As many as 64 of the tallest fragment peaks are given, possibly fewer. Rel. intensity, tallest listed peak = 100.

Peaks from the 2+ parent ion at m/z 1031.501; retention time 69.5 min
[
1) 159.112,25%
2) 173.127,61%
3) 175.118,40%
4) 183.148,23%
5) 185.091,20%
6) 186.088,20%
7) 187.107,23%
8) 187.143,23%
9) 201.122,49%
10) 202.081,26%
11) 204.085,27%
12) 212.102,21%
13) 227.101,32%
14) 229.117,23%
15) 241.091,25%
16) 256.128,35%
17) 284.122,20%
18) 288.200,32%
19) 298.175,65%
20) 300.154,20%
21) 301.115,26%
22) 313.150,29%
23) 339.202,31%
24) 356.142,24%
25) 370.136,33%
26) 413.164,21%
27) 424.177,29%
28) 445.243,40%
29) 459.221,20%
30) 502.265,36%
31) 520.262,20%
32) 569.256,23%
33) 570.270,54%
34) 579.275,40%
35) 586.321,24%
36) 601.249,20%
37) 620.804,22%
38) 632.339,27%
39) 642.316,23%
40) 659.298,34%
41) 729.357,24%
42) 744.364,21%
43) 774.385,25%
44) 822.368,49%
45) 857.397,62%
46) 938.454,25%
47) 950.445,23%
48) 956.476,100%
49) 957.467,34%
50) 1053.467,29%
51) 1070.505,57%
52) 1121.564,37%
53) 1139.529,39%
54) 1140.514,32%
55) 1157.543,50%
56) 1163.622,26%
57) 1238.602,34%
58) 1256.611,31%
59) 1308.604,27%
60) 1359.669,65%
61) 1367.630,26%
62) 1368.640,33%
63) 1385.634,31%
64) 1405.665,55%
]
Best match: SPIFGPEEVNSVEGNSVSIT - 99%
Molecular formula: C89H140N22O34
Cleavages seen: 9 of 19
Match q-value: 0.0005
Protein's organism: Homo sapiens
Measured neutral mass: 2060.987 Da
Termini: one end was not made by the enzyme
Matched peaks: b2 at 185.091, int GPE at 284.122, b3 at 298.175, int EGN at 301.115, int PEE at 356.142, int GPEE at 413.164, b4 at 445.243, b5 at 502.265, int PEEVN at 569.256, b8 at 857.397, b9-H2O at 938.454, b9 at 956.476, b10 at 1070.505, b11-H2O at 1139.529, b11-NH3 at 1140.514, b11 at 1157.543, b12-H2O at 1238.602, b12 at 1256.611, b13-H2O at 1367.630, b13-H2O 13C at 1368.640

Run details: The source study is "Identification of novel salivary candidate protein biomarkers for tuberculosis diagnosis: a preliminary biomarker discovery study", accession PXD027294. The sample material stems from Homo sapiens. Recorded for this sample: material: saliva. The proteins were cleaved with trypsin. Fragmentation by HCD; spectra measured on Q Exactive.